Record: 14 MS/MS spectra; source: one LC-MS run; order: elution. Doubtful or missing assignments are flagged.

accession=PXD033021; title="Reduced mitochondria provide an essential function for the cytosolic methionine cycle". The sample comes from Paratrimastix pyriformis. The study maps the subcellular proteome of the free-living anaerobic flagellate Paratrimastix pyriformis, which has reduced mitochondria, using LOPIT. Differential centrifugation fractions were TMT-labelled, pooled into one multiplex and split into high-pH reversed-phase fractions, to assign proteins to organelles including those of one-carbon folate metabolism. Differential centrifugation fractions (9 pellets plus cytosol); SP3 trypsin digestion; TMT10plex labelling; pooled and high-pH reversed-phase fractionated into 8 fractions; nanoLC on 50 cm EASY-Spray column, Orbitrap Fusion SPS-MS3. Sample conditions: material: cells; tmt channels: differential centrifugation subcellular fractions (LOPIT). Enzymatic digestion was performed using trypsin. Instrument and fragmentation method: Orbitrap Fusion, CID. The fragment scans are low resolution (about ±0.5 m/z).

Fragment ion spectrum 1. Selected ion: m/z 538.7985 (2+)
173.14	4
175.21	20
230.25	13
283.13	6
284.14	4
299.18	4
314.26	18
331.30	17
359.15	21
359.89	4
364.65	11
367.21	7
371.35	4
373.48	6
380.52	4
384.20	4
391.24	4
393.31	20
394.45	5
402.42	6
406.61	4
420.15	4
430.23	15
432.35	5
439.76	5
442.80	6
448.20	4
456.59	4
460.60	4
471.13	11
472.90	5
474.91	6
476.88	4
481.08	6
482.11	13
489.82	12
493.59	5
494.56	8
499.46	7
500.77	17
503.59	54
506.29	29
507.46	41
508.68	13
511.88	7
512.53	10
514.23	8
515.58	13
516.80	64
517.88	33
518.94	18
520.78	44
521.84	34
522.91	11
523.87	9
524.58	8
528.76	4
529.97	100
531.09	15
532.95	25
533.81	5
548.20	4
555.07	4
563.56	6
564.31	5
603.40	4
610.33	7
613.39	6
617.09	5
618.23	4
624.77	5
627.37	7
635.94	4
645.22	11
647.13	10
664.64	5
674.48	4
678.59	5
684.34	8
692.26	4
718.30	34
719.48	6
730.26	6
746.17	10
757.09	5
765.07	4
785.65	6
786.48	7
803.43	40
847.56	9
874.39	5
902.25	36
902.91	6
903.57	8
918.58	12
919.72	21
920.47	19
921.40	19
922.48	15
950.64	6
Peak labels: y1 +R = 175.21 | y4 +TGV = 432.35 | y6 +TN = 647.13 | y7 +A = 718.30 | b1 +[TMT6plex]-E = 359.15 | b2 +A = 430.23 | b4 +TN = 645.22 | b5 +T = 746.17 | b6 +G = 803.43 | b7 +V = 902.25 | b4-H2O = 627.37 | y3 or a1 = 331.30 | precursor-H2O(2+) = 529.97 | y7+i = 719.48
Ranking:
1) [TMT6plex]-EATNTGVR 80%
2) none of these 20%

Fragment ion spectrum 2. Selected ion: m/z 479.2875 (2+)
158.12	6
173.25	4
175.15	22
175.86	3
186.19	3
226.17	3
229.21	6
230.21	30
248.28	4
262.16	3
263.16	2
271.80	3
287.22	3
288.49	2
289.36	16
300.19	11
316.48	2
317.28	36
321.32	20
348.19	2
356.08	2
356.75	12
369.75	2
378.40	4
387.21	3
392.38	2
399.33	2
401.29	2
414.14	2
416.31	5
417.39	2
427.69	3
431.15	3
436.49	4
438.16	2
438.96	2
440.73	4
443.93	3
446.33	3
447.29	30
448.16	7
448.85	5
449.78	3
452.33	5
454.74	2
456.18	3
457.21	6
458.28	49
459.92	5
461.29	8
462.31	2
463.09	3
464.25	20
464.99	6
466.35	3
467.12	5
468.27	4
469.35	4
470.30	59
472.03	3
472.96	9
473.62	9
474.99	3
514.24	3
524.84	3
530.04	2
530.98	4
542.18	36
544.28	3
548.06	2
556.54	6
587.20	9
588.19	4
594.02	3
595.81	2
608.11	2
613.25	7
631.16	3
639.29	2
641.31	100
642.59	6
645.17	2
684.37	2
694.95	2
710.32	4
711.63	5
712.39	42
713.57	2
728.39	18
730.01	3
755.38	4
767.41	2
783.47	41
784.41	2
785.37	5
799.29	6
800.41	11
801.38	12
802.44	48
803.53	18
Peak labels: y1 +R = 175.15 | y4 +VAA = 416.31 | y5 +Q = 544.28 | y6 +P = 641.31 | y6(2+) = 321.32 | b3 +[TMT6plex]-SPQ = 542.18 | b5 +VA = 712.39 | b6 +A = 783.47 | y3-NH3 = 300.19 | a1 = 289.36 | a3 = 514.24 | y3 or b1 = 317.28 | precursor-H2O(2+) = 470.30 | b5+i = 713.57 | b6+i = 784.41
Ranking:
1) [TMT6plex]-SPQVAAR 75%
2) none of these 25%

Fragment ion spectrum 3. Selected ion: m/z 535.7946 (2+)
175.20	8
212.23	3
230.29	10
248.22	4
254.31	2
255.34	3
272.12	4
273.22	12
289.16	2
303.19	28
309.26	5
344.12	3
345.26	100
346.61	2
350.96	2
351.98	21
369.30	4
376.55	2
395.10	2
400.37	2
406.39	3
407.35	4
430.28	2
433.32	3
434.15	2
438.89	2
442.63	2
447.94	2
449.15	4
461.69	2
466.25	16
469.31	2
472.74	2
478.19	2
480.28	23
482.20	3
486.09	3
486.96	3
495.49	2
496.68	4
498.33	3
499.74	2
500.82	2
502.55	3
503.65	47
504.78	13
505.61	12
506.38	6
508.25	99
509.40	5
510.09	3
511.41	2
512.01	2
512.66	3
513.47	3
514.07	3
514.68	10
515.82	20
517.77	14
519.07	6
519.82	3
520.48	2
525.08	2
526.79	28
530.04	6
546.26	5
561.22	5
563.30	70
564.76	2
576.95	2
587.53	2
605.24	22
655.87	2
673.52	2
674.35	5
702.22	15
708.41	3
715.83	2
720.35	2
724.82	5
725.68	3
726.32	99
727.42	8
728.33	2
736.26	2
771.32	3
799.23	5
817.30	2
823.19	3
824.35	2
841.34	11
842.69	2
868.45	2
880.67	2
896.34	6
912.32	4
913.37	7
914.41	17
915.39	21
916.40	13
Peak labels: y1 +R = 175.20 | y2 +P = 272.12 | y3 +P = 369.30 | y4 +P = 466.25 | y5 +P = 563.30 | y6 +Y = 726.32 | b1 +[TMT6plex]-D = 345.26 | b2 +Y = 508.25 | b3 +P = 605.24 | b4 +P = 702.22 | y5-NH3 = 546.26 | a2 = 480.28 | precursor-H2O(2+) = 526.79 | b2+i = 509.40 | y6+i = 727.42
Ranking:
1) [TMT6plex]-DYPPPPR 90%
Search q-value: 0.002
Order taken from the database: none

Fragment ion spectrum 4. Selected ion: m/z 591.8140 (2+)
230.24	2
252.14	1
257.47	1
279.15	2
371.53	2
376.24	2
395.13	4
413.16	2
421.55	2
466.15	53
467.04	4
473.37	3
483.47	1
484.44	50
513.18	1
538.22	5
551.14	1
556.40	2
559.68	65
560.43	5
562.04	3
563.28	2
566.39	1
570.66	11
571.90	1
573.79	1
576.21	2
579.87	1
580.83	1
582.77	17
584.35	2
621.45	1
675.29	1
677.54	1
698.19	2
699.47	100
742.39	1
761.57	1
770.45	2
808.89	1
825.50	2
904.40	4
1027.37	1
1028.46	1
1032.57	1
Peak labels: -
Ranking: unassigned

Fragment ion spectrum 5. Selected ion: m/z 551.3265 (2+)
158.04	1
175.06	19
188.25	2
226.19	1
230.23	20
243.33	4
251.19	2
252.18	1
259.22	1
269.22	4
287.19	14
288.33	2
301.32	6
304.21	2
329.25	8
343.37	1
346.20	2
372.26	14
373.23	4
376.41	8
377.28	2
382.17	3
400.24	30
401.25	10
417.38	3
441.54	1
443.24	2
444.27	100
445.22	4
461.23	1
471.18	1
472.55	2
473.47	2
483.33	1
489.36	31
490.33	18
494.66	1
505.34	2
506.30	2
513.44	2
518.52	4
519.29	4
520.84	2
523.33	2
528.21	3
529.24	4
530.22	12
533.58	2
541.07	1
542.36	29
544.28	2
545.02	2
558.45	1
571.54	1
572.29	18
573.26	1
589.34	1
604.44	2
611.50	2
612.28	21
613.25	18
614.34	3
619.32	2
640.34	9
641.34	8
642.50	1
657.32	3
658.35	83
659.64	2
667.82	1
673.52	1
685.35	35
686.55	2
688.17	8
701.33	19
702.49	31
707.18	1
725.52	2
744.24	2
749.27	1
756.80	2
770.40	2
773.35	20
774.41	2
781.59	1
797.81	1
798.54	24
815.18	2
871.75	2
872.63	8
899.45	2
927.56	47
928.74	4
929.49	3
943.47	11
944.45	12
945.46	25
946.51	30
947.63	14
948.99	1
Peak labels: y1 +R = 175.06 | y2 +E = 304.21 | y4 +IL = 530.22 | y5 +Q = 658.35 | y6 +D = 773.35 | b1 +[TMT6plex]-V = 329.25 | b2 +D = 444.27 | b3 +Q = 572.29 | b4 +I = 685.35 | b5 +L = 798.54 | b6 +E = 927.56 | y2-NH3 = 287.19 | y3-NH3 = 400.24 | y5-H2O = 640.34 | a1 = 301.32 | a3 = 544.28 | precursor-H2O(2+) = 542.36 | y3-NH3+i = 401.25 | b2+i = 445.22 | b3+i = 573.26 | y6+i = 774.41 | b6+i = 928.74
Ranking:
1) [TMT6plex]-VDQILER 95%
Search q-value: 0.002
Order taken from the database: none

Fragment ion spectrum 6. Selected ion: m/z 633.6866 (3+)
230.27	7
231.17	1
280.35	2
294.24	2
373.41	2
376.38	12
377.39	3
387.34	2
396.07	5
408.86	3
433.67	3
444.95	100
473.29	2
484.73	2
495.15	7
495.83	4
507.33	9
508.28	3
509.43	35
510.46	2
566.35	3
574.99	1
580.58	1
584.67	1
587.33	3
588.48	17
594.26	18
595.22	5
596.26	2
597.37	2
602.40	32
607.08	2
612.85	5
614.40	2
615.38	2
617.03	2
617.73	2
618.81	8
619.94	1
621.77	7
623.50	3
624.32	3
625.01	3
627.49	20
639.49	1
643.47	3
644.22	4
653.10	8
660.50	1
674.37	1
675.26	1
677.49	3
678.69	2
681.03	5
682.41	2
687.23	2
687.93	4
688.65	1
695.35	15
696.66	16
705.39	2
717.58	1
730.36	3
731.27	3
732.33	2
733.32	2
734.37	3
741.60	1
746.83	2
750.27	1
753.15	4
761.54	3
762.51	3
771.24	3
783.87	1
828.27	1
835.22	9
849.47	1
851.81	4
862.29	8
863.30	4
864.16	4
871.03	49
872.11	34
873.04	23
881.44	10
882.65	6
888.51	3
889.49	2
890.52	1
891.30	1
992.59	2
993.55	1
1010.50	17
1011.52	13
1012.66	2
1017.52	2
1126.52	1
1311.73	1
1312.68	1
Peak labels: -
Ranking: no confident match

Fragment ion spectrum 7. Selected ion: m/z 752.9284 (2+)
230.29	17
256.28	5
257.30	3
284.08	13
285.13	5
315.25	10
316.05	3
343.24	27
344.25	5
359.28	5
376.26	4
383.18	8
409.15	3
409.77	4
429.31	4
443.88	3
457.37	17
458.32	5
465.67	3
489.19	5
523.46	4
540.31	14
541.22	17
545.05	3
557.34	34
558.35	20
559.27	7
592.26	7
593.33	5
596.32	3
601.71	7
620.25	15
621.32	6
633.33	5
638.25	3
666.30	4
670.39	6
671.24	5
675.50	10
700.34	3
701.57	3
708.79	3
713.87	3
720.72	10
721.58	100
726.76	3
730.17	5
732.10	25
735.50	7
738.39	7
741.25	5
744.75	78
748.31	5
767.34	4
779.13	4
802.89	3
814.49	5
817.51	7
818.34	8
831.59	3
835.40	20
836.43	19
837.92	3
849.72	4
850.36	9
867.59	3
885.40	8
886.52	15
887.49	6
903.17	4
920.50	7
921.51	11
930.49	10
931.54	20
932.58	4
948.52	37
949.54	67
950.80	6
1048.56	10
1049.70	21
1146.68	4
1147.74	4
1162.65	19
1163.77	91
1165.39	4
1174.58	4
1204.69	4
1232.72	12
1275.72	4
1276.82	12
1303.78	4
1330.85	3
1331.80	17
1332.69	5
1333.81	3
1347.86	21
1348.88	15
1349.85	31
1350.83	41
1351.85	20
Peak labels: y4 = 557.34 | y5 +L = 670.39 | y7 +QS = 885.40 | y8 +Y = 1048.56 | y9 +N = 1162.65 | b1 +[TMT6plex]-L = 343.24 | b2 +N = 457.37 | b3 +Y = 620.25 | b4 +Q = 748.31 | b5 +S = 835.40 | b6 +L = 948.52 | b9 +PWV = 1330.85 | y4-NH3 = 540.31 | b5-H2O = 817.51 | b5-NH3 = 818.34 | b6-H2O = 930.49 | b6-NH3 = 931.54 | a1 = 315.25 | a2 = 429.31 | a3 = 592.26 | a6 = 920.50 | precursor-NH3(2+) = 744.75 | b2+i = 458.32 | b3+i = 621.32 | b6-NH3+i = 932.58
Ranking:
1) [TMT6plex]-LNYQSLPWVR 90%
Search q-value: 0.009
Order taken from the database: P7-V9

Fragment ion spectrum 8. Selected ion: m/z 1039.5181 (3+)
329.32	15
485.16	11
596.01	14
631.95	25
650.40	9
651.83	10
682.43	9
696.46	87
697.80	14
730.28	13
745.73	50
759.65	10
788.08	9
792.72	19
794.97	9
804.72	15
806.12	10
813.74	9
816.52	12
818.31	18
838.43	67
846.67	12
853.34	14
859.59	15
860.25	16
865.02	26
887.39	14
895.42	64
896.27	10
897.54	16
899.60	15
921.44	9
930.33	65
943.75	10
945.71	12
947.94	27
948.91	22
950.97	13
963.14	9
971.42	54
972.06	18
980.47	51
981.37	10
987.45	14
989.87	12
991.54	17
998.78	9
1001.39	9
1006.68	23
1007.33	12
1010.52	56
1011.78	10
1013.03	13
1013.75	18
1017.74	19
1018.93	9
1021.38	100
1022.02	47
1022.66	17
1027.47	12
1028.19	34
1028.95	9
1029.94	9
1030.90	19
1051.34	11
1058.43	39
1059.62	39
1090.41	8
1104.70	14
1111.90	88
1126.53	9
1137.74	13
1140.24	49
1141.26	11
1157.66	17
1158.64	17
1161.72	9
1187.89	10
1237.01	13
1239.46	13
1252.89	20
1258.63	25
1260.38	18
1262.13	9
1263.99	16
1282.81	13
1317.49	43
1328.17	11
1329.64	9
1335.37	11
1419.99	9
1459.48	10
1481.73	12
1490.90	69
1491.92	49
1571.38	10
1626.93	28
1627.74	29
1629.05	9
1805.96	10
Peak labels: -
Ranking: unknown

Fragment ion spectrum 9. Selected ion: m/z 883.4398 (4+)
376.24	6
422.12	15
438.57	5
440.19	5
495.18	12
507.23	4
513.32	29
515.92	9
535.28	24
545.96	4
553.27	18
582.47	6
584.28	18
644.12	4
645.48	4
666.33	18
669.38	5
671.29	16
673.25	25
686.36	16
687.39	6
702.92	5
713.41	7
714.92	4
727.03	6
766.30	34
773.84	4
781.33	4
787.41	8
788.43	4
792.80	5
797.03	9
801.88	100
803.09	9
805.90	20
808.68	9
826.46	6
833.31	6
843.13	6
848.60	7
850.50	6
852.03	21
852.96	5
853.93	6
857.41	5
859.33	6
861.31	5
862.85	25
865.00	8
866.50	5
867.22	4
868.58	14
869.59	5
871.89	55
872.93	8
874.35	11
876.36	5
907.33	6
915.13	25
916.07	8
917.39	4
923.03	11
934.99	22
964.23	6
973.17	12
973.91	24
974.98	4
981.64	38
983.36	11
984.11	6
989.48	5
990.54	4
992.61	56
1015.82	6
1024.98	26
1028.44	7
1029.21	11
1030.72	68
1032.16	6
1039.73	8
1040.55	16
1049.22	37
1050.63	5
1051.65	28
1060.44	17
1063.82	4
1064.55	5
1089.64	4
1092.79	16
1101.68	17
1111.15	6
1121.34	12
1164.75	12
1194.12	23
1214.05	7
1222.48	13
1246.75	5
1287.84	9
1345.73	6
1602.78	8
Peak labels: -
Ranking: unknown

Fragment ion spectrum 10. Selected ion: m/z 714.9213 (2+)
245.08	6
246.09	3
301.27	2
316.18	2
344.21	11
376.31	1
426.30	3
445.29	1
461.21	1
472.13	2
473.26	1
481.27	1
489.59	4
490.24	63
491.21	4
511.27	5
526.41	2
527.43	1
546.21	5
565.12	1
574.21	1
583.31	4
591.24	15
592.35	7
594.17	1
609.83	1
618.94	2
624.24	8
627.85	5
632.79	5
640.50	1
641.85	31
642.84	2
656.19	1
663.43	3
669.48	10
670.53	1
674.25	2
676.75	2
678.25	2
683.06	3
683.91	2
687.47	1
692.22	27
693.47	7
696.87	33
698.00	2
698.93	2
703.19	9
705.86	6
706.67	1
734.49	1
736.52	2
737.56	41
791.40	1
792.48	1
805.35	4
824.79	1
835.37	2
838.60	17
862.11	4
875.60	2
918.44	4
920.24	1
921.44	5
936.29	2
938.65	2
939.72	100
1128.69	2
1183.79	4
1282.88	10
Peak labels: -
Ranking: no reliable match

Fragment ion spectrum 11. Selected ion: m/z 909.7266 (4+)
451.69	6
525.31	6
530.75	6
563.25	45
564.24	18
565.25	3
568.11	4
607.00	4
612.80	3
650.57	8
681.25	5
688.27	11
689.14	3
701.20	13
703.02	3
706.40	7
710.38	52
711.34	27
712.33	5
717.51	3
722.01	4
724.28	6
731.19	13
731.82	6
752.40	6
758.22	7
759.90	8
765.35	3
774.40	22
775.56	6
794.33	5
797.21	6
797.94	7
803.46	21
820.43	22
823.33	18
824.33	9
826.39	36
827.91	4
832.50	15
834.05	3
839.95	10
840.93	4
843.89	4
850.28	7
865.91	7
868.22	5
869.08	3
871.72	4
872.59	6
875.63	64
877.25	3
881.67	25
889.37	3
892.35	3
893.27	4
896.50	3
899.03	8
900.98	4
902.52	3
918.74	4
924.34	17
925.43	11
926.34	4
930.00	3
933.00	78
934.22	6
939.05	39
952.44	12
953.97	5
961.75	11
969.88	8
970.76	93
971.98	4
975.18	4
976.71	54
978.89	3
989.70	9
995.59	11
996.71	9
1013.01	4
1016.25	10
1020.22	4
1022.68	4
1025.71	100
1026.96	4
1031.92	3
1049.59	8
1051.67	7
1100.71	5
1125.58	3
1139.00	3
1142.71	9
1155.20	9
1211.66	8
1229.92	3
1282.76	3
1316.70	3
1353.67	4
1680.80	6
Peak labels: y4 = 563.25 | y5 +F = 710.38 | y6 +L = 823.33 | y7 +T = 924.34 | y8 +A = 995.59 | y9 +F = 1142.71 | y11 +SS = 1316.70 | y15(2+) = 900.98 | y17(2+) +SH = 1013.01 | b8(2+) = 701.20 | b13(2+) = 975.18 | b13(3+) = 650.57 | b14(3+) +L = 688.27 | b15(3+) +E = 731.19 | b16(3+) +E = 774.40 | b17(3+) +S = 803.46 | b18(3+) +S = 832.50 | y9-NH3 = 1125.58 | y10-H2O = 1211.66 | y4+i = 564.24 | y5+i = 711.34 | y6+i = 824.33 | y7+i = 925.43
Ranking:
1) [TMT6plex]-VEPFK[TMT6plex]PEDNPSHLLEESSFATLFPQYR 98%
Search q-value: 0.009
Order taken from the database: V1-D8, N9-P10, S11-H12, P24-R27

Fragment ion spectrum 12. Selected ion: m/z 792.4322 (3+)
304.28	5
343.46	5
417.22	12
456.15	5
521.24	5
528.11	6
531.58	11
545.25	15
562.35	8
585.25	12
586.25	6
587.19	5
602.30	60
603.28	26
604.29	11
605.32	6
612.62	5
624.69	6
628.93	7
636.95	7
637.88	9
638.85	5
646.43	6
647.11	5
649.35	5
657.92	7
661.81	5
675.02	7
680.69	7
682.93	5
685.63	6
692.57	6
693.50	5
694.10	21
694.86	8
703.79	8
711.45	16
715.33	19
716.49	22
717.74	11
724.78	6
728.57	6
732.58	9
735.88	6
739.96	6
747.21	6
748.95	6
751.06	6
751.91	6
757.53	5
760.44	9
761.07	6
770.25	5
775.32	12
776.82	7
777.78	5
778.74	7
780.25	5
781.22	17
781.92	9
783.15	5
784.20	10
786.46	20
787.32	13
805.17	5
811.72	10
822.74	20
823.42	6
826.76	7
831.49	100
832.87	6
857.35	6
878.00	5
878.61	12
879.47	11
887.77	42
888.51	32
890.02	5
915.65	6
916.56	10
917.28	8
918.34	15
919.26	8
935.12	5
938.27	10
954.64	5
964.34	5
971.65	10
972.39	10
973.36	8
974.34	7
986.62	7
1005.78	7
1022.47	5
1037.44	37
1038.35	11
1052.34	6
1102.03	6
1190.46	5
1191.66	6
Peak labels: y3 +LER = 417.22 | y4 +Q = 545.25 | y5 +G = 602.30 | y6 +I = 715.33 | y7 +A = 786.46 | y8 +A = 857.35 | y12(2+) = 657.92 | b15(2+) = 887.77 | b15-H2O(2+) = 878.61 | y5-NH3 or b3 = 585.25 | y5+i = 603.28 | y7+i = 787.32
Ranking:
1) [TMT6plex]-LIEFGQGSETLNAAIGQLER 99%
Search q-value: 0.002
Order taken from the database: L1-S8, E9-N12, L18-R20

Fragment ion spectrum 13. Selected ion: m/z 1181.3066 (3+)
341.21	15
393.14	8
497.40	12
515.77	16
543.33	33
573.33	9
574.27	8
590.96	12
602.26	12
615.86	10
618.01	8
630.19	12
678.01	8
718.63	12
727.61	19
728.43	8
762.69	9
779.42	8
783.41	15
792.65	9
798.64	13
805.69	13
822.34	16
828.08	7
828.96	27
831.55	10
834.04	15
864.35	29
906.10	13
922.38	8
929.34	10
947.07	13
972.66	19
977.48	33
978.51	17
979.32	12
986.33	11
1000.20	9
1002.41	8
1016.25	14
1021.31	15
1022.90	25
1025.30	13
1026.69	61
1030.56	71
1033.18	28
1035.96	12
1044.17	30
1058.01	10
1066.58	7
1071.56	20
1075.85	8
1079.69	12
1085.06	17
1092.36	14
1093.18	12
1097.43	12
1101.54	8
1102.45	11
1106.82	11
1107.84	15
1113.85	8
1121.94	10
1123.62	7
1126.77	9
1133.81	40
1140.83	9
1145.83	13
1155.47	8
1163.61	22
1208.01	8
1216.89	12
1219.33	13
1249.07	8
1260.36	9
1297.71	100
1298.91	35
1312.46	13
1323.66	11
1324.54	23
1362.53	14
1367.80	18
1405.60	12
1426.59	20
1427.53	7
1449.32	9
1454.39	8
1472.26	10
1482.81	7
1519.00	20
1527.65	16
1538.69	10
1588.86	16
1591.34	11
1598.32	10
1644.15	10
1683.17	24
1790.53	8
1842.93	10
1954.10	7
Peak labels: y7 = 1030.56 | y7(2+) = 515.77 | y8 +A = 1101.54 | y10 +PV = 1297.71 | y12 +YQ = 1588.86 | b3 +[TMT6plex]-TLV = 543.33 | b6 +ALA = 798.64 | b8 +PM = 1026.69 | b9 +P = 1123.62 | b13(2+) = 828.08 | b16 +AEV = 1954.10 | b16(2+) = 977.48 | b25-H2O(2+) = 1482.81 | y10+i = 1298.91
Ranking:
1) [TMT6plex]-TLVALAPMPWDMVAEVYQPVAPQMNALK[TMT6plex] 90%
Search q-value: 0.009
Order taken from the database: T1-V3, A4-A6, P7-M8, W10-V13, A14-V16, Y17-Q18, P19-V20, P22-K28

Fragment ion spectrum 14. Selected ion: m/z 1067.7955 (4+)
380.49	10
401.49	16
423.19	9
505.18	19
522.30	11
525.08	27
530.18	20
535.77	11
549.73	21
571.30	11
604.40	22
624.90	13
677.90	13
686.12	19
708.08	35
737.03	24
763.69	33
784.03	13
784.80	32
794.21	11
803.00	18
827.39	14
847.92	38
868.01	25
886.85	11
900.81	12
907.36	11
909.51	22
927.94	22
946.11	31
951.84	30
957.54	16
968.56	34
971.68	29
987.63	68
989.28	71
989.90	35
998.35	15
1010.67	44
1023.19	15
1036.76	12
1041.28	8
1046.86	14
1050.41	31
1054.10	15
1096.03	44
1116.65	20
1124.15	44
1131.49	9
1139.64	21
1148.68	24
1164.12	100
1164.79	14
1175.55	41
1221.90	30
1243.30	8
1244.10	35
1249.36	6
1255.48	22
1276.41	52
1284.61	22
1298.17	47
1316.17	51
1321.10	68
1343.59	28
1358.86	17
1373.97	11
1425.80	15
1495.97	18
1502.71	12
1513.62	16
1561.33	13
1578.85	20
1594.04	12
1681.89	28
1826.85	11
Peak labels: -
Ranking: unknown